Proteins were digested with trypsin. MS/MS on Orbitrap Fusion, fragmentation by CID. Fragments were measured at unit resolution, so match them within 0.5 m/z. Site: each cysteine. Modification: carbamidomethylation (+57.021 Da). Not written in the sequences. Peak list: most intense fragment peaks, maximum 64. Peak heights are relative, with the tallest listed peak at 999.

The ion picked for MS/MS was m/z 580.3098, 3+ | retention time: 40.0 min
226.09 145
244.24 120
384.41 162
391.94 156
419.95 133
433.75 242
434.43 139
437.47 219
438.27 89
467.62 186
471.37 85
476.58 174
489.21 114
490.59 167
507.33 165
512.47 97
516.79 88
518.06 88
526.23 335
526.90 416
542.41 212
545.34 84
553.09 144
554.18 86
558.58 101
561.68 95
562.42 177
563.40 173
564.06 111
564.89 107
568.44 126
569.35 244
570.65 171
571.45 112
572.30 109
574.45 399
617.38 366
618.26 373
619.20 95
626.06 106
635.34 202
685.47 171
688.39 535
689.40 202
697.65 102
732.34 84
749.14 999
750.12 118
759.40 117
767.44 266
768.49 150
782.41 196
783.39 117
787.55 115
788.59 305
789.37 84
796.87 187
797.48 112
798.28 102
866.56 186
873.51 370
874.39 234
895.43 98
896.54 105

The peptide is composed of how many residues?
Residue count: 16.

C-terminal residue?
That is lysine (K).

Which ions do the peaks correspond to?
384.41: b7++; 433.75: b8++; 437.47: y8++; 489.21: y4; 526.23: b10++; 574.45: precursor-H2O+++; 617.38: y5; 626.06: b12++; 688.39: y6; 689.40: y6 13C; 732.34: b14++; 759.40: y7; 767.44: b7; 768.49: b7 13C; 796.87: b15++; 866.56: b8; 873.51: y8; 874.39: y8 13C

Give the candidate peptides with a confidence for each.
VHVVTCAVNAAQNVEK
Certainty: 99%

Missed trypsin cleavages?
No missed cleavages.

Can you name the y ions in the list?
y4, y5, y6, y7 and y8.